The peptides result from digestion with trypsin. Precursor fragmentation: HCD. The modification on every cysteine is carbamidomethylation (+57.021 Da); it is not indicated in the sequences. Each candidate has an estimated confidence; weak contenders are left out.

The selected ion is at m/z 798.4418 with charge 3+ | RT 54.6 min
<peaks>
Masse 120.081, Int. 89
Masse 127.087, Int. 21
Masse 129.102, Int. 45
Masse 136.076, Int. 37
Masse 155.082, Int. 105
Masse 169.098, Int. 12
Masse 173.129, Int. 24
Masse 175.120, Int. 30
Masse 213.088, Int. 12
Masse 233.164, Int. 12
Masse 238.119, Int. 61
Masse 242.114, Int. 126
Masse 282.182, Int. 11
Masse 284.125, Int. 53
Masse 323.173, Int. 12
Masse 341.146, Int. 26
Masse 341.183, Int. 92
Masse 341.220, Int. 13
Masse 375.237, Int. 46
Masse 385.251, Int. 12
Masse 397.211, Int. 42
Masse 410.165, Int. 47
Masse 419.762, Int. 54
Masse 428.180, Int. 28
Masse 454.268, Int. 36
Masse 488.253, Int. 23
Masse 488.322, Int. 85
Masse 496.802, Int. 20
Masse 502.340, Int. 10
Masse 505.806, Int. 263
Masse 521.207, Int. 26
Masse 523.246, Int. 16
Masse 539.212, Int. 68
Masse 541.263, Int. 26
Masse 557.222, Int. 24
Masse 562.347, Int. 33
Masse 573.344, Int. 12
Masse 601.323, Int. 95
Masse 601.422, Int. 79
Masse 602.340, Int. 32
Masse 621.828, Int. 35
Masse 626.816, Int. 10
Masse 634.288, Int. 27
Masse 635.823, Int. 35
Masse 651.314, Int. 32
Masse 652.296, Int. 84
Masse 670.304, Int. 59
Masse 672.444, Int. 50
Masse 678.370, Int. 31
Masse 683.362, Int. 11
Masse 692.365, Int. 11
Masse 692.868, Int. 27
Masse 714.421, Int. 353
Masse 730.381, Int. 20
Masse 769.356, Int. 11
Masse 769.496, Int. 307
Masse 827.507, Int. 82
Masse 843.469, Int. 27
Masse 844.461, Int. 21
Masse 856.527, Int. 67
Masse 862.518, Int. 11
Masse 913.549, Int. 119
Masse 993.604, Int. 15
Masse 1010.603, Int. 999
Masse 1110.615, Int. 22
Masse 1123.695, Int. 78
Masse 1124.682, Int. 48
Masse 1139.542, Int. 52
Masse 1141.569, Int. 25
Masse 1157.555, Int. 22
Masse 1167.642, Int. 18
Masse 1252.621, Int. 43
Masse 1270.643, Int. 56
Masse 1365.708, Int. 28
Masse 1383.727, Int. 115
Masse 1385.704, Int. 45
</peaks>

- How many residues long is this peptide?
  It has 23 residues.

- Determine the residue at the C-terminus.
  Arginine, R.

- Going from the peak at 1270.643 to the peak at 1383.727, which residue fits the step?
  A residue mass of 113.084, that of leucine or isoleucine (L/I), matches the observed gap of 113.084.

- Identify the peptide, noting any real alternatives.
  Q(deam)SGPGELPDKFIIPGSPAIISIR (very strong, 99%)

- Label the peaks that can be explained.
  120.081: imm. F, 127.087: GP-28 internal, 155.082: GP internal, 169.098: PA internal, 175.120: y1, 213.088: PD internal, 242.114: SGP internal, 282.182: PAI internal, 284.125: PGE internal, 341.146: GPGE internal, 341.183: PDK internal, 375.237: y3, 385.251: y7(2+), 397.211: PGEL internal, 410.165: b5-18, 419.762: y8-18(2+), 428.180: b5, 454.268: LPDK internal, 488.253: PDKF internal, 488.322: y4, 496.802: y10-18(2+), 502.340: KFII internal, 505.806: y10(2+), 539.212: b6-18, 557.222: b6, 562.347: y11(2+), 626.816: b12-18(2+), 635.823: b12(2+), 652.296: b7-18, 670.304: b7, 672.444: y6, 683.362: b13-18(2+), 692.365: b13(2+), 714.421: PDKFII internal, 769.496: y7, 856.527: y8, 862.518: y16(2+), 913.549: y9, 1010.603: y10, 1123.695: y11, 1139.542: b11-18, 1157.555: b11, 1252.621: b12-18, 1270.643: b12, 1365.708: b13-18, 1383.727: b13

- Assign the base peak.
  The ion y10 accounts for m/z 1010.603: the last 10 residues (PGSPAIISIR), charge 1+.

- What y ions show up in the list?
  y1, y3, y4, y6, y7, y8, y9, y10, y11 and y16.